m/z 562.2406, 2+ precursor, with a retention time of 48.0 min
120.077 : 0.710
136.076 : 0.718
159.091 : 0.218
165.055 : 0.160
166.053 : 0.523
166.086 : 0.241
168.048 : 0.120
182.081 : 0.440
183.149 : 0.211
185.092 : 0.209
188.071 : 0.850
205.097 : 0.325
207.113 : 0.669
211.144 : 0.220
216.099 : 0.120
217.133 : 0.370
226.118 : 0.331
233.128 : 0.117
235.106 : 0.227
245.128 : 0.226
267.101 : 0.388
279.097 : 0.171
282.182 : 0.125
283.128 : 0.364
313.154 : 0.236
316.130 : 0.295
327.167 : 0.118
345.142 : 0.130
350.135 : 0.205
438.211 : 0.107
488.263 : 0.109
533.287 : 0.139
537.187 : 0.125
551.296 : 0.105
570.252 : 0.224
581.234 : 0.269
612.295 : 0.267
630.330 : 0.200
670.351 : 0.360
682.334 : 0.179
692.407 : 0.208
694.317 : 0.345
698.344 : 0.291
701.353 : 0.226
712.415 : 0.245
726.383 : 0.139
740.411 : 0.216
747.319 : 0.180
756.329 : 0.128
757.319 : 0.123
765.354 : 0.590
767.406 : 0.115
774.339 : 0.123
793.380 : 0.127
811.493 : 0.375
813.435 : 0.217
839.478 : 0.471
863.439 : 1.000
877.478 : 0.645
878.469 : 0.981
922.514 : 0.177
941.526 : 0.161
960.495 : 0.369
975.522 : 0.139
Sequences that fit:
* AYDPQTNEW (strong)
Calculated monoisotopic mass: 1122.4618 Da
Intensity explained: 16%
Source protein: Kelch-like protein 5 (KLHL5, Q96PQ7)
Precursor neutral mass: 1122.467 Da
Interpreted peaks: 136.076 [imm Y]; 207.113 [a2]; 205.097 [y1]; 316.130 [y2-H2O]; 235.106 [b2]; 159.091 [imm W]; 350.135 [b3]; 756.329 [y6-H2O]; 757.319 [y6-NH3]; 774.339 [y6]

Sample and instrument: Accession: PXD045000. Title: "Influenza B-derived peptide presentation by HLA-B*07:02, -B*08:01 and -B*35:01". The sample is from Homo sapiens. Sample conditions: strain: C1R.B*35:01; material: B-lymphoblastoid cells; genotype: transfected with HLA-B*35:01; treatment: uninfected; extract: HLA class I peptides immunopurified with W6/32 antibody; fraction: pool 4. There was no protease digestion in this experiment. The measurements were made on Q Exactive.